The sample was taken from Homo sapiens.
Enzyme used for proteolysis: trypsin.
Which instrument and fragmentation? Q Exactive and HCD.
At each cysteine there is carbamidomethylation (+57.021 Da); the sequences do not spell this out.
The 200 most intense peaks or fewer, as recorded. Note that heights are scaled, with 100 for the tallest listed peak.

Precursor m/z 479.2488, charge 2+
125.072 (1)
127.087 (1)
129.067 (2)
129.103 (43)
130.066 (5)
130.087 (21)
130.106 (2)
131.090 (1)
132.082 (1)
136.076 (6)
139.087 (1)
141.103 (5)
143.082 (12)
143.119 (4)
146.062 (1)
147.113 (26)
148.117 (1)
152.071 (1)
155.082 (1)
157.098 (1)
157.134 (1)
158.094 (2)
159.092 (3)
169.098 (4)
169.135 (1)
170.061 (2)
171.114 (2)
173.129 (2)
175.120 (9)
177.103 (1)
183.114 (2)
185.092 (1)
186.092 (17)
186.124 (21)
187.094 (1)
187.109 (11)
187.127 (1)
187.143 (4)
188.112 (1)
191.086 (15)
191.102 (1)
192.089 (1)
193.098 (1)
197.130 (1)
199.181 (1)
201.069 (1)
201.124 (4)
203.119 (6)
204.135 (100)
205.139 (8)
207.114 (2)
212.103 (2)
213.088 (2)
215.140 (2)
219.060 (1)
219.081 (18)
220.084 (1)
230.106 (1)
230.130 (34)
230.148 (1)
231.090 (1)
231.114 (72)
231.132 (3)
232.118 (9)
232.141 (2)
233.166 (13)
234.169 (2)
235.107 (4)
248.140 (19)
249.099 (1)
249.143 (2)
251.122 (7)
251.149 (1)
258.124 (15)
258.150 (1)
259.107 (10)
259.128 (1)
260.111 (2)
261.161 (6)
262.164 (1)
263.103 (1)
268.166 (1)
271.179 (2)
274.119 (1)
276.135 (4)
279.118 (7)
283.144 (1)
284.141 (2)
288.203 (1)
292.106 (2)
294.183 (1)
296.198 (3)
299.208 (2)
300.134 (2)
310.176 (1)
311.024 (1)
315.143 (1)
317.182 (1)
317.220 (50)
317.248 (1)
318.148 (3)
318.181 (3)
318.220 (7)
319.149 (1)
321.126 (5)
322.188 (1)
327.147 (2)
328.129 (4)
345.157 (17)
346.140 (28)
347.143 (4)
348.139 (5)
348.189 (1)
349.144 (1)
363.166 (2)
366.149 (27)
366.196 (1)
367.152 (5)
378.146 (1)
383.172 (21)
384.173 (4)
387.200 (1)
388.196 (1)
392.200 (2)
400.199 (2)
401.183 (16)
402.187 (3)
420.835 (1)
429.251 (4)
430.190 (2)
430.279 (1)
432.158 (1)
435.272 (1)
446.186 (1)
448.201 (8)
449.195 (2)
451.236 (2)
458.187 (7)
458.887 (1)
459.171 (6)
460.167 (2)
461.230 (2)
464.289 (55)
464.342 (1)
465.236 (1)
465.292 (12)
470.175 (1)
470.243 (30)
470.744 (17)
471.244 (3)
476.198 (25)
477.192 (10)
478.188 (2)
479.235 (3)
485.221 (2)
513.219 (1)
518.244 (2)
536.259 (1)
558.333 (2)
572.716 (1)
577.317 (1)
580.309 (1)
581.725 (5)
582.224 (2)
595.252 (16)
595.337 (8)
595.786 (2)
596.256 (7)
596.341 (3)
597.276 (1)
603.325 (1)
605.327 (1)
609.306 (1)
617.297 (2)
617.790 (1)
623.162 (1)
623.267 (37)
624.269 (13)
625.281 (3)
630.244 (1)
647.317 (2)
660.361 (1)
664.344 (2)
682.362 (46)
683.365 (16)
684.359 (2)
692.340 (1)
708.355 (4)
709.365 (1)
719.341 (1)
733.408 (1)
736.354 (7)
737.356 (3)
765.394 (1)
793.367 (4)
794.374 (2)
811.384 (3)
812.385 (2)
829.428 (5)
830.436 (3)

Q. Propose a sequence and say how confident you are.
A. QFSMFLGK
Probability: 99%

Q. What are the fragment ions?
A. 129.103 (y1-H2O); 130.087 (y1-NH3); 130.106 (y1-H2O isotope); 131.090 (y1-NH3 isotope); 143.119 (int LG-CO); 147.113 (y1); 148.117 (y1 isotope); 171.114 (int LG); 186.124 (y2-H2O); 187.109 (y2-NH3); 187.127 (y2-H2O isotope); 188.112 (y2-NH3 isotope); 191.086 (int SM-CO); 192.089 (int SM-CO isotope); 201.069 (int SM-H2O); 204.135 (y2); 205.139 (y2 isotope); 207.114 (int FS-CO); 219.081 (int SM); 220.084 (int SM isotope); 233.166 (int FL-CO); 234.169 (int FL-CO isotope); 235.107 (int FS); 248.140 (a2); 249.143 (a2 isotope); 251.122 (int MF-CO); 258.124 (b2-H2O); 259.107 (b2-NH3); 259.128 (b2-H2O isotope); 260.111 (b2-NH3 isotope); 261.161 (int FL); 262.164 (int FL isotope); 276.135 (b2); 279.118 (int MF); 299.208 (y3-H2O); 317.220 (y3); 318.181 (int FLG); 345.157 (b3-H2O); 346.140 (b3-NH3); 347.143 (b3-NH3 isotope); 348.139 (int FSM-H2O); 349.144 (int FSM-H2O isotope); 363.166 (b3); 366.149 (int FSM); 367.152 (int FSM isotope); 392.200 (int MFL); 464.289 (y4); 465.292 (y4 isotope); 470.243 (precursor-H2O++); 470.744 (precursor-H2O++ isotope); 471.244 (precursor-H2O++ 2nd isotope); 476.198 (b4-H2O); 479.235 (int SMFL); 513.219 (int FSMF); 623.267 (b5-H2O); 624.269 (b5-H2O isotope); 682.362 (y6); 683.365 (y6 isotope); 736.354 (b6-H2O); 737.356 (b6-H2O isotope); 793.367 (b7-H2O); 794.374 (b7-H2O isotope); 811.384 (b7); 812.385 (b7 isotope); 829.428 (y7); 830.436 (y7 isotope)

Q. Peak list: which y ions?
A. y1, y2, y3, y4, y6 and y7.

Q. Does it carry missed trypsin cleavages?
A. Count: 0.